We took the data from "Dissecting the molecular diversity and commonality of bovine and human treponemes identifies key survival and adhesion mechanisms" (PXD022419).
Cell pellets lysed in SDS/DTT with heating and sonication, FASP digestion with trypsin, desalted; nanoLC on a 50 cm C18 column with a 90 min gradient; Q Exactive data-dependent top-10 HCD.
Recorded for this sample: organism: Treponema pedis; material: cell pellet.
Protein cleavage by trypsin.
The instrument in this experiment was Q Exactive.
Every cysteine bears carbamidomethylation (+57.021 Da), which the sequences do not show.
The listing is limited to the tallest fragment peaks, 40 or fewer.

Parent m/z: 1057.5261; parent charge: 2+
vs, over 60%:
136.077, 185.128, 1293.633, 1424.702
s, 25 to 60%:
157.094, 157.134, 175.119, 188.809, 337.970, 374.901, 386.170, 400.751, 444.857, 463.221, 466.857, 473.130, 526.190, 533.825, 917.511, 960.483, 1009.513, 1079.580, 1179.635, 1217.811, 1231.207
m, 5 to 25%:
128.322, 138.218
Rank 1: LAYDINMNGLYNMLEIAR
Estimated confidence: 0.90
Modifications: none; Elemental formula: C93H148N24O28S2; Theoretical neutral mass: 2113.0336 Da; Precursor error: +1.9 ppm; Matched intensity: 33%; Bond coverage: 5 of 17; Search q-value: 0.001; Source protein: Threonine dehydrogenase (kbl, S6A928); Protein positions: 91-108; Observed mass: 2113.038 Da; Order not fixed by the main ion series: L1-A2, Y3-D4, I5-N6, M7-L10, Y11-A17
Peak annotations: 136.08 is immonium Y, 157.13 is a2, 175.12 is y1, 185.13 is b2, 463.22 is b4, 1009.51 is y8, 1424.70 is y12